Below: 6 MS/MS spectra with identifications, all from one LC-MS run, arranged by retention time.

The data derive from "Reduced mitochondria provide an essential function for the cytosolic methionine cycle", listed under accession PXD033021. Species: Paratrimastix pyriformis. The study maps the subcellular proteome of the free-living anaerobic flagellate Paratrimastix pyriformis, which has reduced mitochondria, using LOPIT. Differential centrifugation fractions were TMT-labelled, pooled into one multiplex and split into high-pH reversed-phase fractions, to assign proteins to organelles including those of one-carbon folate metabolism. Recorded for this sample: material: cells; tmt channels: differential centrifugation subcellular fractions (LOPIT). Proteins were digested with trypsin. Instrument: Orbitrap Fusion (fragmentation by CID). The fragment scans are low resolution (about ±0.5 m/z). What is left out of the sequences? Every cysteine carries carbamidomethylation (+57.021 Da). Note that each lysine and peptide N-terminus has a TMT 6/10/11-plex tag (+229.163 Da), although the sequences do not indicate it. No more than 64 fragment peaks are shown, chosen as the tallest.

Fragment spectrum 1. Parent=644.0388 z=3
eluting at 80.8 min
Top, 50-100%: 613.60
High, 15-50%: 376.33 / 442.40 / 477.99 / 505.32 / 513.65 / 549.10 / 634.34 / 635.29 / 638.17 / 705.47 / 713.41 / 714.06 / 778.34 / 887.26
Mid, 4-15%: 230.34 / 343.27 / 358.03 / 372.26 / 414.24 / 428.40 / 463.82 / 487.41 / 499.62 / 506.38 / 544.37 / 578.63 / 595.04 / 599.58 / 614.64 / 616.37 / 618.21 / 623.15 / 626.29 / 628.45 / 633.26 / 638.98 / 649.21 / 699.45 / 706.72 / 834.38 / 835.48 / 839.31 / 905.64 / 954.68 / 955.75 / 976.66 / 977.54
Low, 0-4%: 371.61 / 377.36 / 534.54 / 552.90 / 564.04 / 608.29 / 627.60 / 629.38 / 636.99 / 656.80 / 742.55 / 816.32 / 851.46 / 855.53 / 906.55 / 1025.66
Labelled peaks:
mz,ion
376.33,y1 +K
505.32,y2 +E
634.34,y3 +E
705.47,y4 +A
834.38,y5 +E
905.64,y6 +A
976.66,y7 +A
595.04,y9++ +LV
343.27,b1 +L
742.55,b4 +RNE
855.53,b5 +L
428.40,b5++
954.68,b6 +V
477.99,b6++
1025.66,b7 +A
513.65,b7++
549.10,b8++ +A
613.60,b9++ +E
713.41,b11++ +AE
778.34,b12++ +E
487.41,y2-H2O
616.37,y3-H2O
638.17,prec-H2O+++
377.36,y1 isotope
506.38,y2 isotope
835.48,y5 isotope
906.55,y6 isotope
977.54,y7 isotope
ID: LRNELVAAEAEEK
Confidence: 0.99
Calculated mass: 1929.0937 Da | Share of listed intensity explained: 66% | Protein's organism: Paratrimastix pyriformis | Order taken from the database: R2-E4

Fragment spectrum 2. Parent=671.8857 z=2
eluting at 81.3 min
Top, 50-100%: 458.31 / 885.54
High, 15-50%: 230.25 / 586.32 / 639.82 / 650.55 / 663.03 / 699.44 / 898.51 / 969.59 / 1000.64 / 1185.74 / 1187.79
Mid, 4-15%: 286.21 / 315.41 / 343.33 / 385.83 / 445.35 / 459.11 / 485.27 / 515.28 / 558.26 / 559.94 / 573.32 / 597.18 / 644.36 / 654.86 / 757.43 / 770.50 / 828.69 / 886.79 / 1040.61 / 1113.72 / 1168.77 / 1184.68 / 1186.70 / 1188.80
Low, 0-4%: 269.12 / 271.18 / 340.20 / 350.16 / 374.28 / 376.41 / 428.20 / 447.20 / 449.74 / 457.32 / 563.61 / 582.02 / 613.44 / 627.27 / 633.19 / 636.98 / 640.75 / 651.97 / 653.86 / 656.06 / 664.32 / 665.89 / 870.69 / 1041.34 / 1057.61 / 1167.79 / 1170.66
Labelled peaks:
mz,ion
374.28,y3 +AQR
445.35,y4 +A
573.32,y5 +Q
644.36,y6 +A
757.43,y7 +L
885.54,y9 +GA
1000.64,y10 +D
343.33,b1 +I
458.31,b2 +D
515.28,b3 +G
586.32,b4 +A
699.44,b5 +L
770.50,b6 +A
898.51,b7 +Q
969.59,b8 +A
1040.61,b9 +A
1168.77,b10 +Q
286.21,y2-NH3
428.20,y4-NH3
627.27,y6-NH3
315.41,a1
663.03,prec-H2O++
ID: IDGALAQAAQR
Confidence: 0.99
Calculated mass: 1341.7568 Da | Share of listed intensity explained: 63% | Protein's organism: Paratrimastix pyriformis | Order taken from the database: none

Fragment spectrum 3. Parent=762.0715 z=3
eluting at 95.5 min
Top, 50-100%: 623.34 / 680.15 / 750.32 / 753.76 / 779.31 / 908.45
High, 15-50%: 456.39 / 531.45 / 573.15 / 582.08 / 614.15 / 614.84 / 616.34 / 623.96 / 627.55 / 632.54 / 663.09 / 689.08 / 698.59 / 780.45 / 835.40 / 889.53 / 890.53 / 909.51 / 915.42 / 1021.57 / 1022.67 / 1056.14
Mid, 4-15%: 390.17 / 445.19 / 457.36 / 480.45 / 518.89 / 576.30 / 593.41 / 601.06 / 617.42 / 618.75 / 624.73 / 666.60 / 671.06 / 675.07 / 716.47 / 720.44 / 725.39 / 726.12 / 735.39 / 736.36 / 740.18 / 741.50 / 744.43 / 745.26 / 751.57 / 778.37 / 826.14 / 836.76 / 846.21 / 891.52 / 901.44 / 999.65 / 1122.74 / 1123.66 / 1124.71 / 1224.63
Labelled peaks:
mz,ion
456.39,y4
616.34,y5 +C
779.31,y6 +Y
908.45,y7 +E
1021.57,y8 +I
1122.74,y9 +T
725.39,y12++ +PET
480.45,b2 +HL
593.41,b3 +L
778.37,b5 +GQ
531.45,b8++ +GPE
582.08,b9++ +T
632.54,b10++ +T
689.08,b11++ +I
915.42,b14++ +EYC
716.47,y12-H2O++
744.43,b12-H2O++
826.14,b13-H2O++
753.76,b12++ or y13++
835.40,b6 or b13++
457.36,y4 isotope
617.42,y5 isotope
780.45,y6 isotope
909.51,y7 isotope
1123.66,y9 isotope
ID: HLLGQGPETTIEYCPAIR
Confidence: 0.99
Calculated mass: 2283.1884 Da | Share of listed intensity explained: 51% | Protein's organism: Paratrimastix pyriformis | Order taken from the database: H1-L2, G4-Q5, P7-E8, P15-R18

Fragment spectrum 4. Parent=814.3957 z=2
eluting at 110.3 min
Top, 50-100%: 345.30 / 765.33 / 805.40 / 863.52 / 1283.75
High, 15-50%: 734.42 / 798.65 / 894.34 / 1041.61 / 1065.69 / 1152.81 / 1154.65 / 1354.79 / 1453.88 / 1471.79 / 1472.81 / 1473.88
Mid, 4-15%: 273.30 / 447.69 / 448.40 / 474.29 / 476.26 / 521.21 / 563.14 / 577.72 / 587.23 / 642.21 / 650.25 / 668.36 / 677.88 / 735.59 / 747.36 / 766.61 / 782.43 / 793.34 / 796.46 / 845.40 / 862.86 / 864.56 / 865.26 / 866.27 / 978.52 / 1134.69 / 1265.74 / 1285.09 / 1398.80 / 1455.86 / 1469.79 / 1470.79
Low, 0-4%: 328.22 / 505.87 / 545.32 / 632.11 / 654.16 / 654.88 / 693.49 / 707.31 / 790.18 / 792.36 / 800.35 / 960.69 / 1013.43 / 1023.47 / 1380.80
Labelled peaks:
mz,ion
474.29,y4
734.42,y6 +FL
863.52,y7 +E
978.52,y8 +D
1065.69,y9 +S
1152.81,y10 +S
1283.75,y11 +M
476.26,b2 +DM
563.14,b3 +S
650.25,b4 +S
765.33,b5 +D
894.34,b6 +E
1041.61,b7 +F
1154.65,b8 +L
1354.79,b10 +EA
1453.88,b11 +V
328.22,y3-NH3
960.69,y8-H2O
1134.69,y10-H2O
545.32,b3-H2O
747.36,b5-H2O
1023.47,b7-H2O
448.40,a2
345.30,y3 or b1
805.40,prec-H2O++
735.59,y6 isotope
864.56,y7 isotope
ID: DMSSDEFLEAVR
Confidence: 0.99
Calculated mass: 1626.7762 Da | Share of listed intensity explained: 71% | Protein's organism: Paratrimastix pyriformis | Order taken from the database: E9-A10

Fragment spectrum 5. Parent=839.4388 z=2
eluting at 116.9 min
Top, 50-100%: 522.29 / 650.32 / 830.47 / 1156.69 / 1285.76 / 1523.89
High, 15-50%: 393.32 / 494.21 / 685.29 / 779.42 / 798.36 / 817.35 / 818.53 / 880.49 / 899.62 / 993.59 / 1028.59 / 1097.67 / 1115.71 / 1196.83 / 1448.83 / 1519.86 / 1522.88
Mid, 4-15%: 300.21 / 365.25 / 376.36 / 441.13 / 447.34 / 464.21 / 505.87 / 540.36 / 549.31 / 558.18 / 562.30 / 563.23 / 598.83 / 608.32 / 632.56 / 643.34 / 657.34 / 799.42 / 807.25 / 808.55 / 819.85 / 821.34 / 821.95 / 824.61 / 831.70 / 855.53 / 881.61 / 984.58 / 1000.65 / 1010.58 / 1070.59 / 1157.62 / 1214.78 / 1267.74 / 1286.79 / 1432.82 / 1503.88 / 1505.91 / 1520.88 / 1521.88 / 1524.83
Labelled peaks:
mz,ion
464.21,y4
650.32,y6 +SV
779.42,y7 +E
880.49,y8 +T
993.59,y9 +L
1156.69,y10 +Y
1285.76,y11 +E
643.34,y11++
522.29,b2 +YE
685.29,b3 +Y
798.36,b4 +L
899.62,b5 +T
1028.59,b6 +E
1115.71,b7 +S
1214.78,b8 +V
1432.82,b10 +AF
1503.88,b11 +A
376.36,y3-NH3
447.34,y4-NH3
632.56,y6-H2O
1010.58,b6-H2O
1097.67,b7-H2O
365.25,a1
494.21,a2
657.34,a3
1000.65,a6
393.32,y3 or b1
1267.74,b9-H2O or y11-H2O
830.47,prec-H2O++
799.42,b4 isotope
1157.62,y10 isotope
1286.79,y11 isotope
ID: YEYLTESVAFAR
Confidence: 0.99
Calculated mass: 1676.8613 Da | Share of listed intensity explained: 67% | Protein's organism: Paratrimastix pyriformis | Order taken from the database: A9-F10

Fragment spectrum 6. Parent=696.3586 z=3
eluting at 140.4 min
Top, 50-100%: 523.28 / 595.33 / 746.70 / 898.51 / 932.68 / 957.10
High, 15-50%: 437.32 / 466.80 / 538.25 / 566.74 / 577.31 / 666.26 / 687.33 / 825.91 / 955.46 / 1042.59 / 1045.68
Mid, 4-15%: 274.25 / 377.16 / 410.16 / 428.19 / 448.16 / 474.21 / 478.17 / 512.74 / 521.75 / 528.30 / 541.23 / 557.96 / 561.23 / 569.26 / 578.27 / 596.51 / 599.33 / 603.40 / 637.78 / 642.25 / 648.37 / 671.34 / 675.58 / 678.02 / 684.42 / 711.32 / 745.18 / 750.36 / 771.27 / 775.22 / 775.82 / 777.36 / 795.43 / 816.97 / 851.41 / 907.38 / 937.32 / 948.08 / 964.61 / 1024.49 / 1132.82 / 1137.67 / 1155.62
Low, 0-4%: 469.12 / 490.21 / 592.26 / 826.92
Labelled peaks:
mz,ion
274.25,y2 +VR
437.32,y3 +Y
538.25,y4 +T
595.33,y5 +G
666.26,y6 +A
795.43,y7 +E
955.46,y8 +C
478.17,y8++
1042.59,y9 +S
521.75,y9++
1155.62,y10 +I
671.34,y11++ +W
745.18,y12++ +F
528.30,b3 +NLA
599.33,b4 +A
932.68,b6 +FW
1045.68,b7 +I
1132.82,b8 +S
566.74,b8++
711.32,b10++ +CE
775.22,b12++ +AG
825.91,b13++ +T
907.38,b14++ +Y
957.10,b15++ +V
577.31,y5-H2O
648.37,y6-H2O
777.36,y7-H2O
1024.49,y9-H2O
512.74,y9-H2O++
557.96,b8-H2O++
816.97,b13-H2O++
898.51,b14-H2O++
948.08,b15-H2O++
746.70,b11++ or b5
596.51,y5 isotope
ID: NLAAFWISCEAGTYVR
Confidence: 0.99
Calculated mass: 2086.0509 Da | Share of listed intensity explained: 74% | Protein's organism: Paratrimastix pyriformis | Order taken from the database: N1-A3